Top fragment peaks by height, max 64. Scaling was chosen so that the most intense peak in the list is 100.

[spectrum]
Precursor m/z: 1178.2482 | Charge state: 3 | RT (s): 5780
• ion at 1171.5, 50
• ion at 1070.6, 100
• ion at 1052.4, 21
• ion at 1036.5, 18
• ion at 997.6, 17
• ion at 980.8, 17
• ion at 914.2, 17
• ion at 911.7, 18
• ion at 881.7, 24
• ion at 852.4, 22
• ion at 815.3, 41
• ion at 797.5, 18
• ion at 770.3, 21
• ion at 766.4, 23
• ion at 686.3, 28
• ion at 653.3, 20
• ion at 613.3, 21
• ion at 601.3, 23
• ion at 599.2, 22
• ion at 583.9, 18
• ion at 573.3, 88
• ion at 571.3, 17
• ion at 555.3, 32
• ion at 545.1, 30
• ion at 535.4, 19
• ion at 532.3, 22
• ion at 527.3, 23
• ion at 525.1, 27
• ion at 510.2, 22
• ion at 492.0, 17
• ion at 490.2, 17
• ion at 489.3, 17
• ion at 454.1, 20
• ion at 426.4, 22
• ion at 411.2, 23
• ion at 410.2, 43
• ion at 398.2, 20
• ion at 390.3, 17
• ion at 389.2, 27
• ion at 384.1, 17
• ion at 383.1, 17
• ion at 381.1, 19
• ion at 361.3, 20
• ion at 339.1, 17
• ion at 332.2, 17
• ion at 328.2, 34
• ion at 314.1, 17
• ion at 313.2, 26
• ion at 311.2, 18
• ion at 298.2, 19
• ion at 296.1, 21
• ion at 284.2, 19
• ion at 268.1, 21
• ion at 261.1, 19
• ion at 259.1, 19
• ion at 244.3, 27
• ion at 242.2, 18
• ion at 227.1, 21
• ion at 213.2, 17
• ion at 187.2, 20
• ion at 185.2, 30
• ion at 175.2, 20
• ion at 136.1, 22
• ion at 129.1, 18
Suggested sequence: MDYYIEPAEQTPEVQAQLAAITPASIEPESIK
Est. probability: 60%
Next best: none of these (40%)
Neutral mass: 3531.723 Da
Peak identities: 136.1: imm Y, 242.2: y2-H2O, 410.2: b3, 545.1: a4, 555.3: y5-H2O or b4-H2O, 573.3: y5, 686.3: b5, 797.5: y7-H2O, 815.3: b6, 997.6: b17²⁺, 1070.6: y10, 1171.5: y11

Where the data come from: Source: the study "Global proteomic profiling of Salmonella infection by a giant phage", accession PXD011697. organism=Salmonella phage SPN3US. Enzyme used for proteolysis: trypsin. Mass spectrometer used: Orbitrap Fusion Lumos. Fragment m/z values are accurate only to about 0.5.